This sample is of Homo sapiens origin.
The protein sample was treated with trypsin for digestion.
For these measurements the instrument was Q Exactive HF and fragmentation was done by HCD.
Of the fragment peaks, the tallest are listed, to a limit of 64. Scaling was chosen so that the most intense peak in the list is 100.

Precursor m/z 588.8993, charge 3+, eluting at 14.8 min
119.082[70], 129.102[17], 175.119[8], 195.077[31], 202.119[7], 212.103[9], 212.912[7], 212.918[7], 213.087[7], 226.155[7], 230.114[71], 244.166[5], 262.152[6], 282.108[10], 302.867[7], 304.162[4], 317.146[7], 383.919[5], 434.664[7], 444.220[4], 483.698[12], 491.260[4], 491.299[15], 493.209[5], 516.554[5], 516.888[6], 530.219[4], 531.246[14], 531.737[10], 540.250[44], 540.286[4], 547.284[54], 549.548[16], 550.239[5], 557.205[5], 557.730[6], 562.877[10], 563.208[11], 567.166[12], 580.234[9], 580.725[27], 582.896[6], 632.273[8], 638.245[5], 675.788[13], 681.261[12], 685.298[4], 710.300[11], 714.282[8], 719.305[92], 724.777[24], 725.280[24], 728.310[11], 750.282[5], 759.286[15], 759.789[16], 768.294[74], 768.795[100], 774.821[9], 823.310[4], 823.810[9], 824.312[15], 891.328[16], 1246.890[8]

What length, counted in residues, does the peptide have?
Residues: 15.

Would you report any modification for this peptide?
Reportable modification: yes; carbamidomethylation on C6 and phosphorylation on S10.

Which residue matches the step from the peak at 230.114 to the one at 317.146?
Between the peaks lies a gap of 87.032, matching serine (S), for which the residue mass is 87.032.

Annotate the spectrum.
175.119 is y1 | 262.152 is y2 | 547.284 is y5 | 714.282 is y6 | 493.209 is y8(2+) | 557.730 is y9(2+) | 681.261 is y11(2+) | 724.777 is y12(2+) | 768.294 is y13(2+) | 230.114 is b2 | 317.146 is b3 | 444.220 is y8-98(2+) | 632.273 is y11-98(2+) | 675.788 is y12-98(2+) | 719.305 is y13-98(2+) | 759.286 is y13-18(2+) | 823.310 is y14-18(2+) | 823.810 is y14-17(2+) | 212.103 is b2-18 | 213.087 is b2-17 | 202.119 is a2 | 582.896 is prec-18(3+) | 725.280 is y12(2+)+i | 759.789 is y13-18(2+)+i | 768.795 is y13(2+)+i | 824.312 is y14-17(2+)+i

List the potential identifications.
{"TQSSSC(+57.02)ERDS(+79.97)PSTSR": 0.99}

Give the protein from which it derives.
Peripheral plasma membrane protein CASK (CASK, O14936), residues 573 to 587.

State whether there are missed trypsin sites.
1, on the C-terminal side of R8.

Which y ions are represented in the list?
y1, y2, y5, y6, y8, y9, y11, y12 and y13.

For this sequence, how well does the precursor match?
Against the calculated m/z of 588.9000, the error is -1.2 ppm.